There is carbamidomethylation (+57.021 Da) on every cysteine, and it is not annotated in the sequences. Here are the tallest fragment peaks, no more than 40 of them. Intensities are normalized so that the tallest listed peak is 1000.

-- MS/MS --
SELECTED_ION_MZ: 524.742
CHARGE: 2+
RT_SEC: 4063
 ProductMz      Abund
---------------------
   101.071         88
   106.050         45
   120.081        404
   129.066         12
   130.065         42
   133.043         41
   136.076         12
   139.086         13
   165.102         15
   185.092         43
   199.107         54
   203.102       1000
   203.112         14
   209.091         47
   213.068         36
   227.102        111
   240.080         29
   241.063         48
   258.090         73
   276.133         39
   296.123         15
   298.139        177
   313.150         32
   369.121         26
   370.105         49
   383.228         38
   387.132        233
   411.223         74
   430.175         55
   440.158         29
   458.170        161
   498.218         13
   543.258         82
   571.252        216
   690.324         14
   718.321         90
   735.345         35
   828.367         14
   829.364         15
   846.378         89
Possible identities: {"CPEAIFQPS": "tentative, 50%", "CPEALFQPS": "tentative, 50%"}
Observed mass: 1047.469 Da
Annotated peaks, taking the likeliest candidate: 101.071: Q immonium, 106.050: y1+, 120.081: F immonium, 133.043: a1+, 185.092: y2-H2O+, 199.107: int(PE-CO), 203.102: y2+, 209.091: int(PE-H2O), 227.102: int(PE), 240.080: b2-H2O+, 258.090: b2+, 276.133: int(FQ), 298.139: int(PEA), 313.150: y3-H2O+, 369.121: b3-H2O+, 387.132: b3+, 411.223: int(PEAI), 430.175: a4+, 440.158: b4-H2O+, 458.170: b4+, 543.258: a5+, 571.252: b5+, 690.324: a6+, 718.321: b6+, 828.367: b7-H2O+, 846.378: b7+

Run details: The enzyme used for digestion was trypsin. The instrument in this experiment was Q Exactive; ions were fragmented by HCD.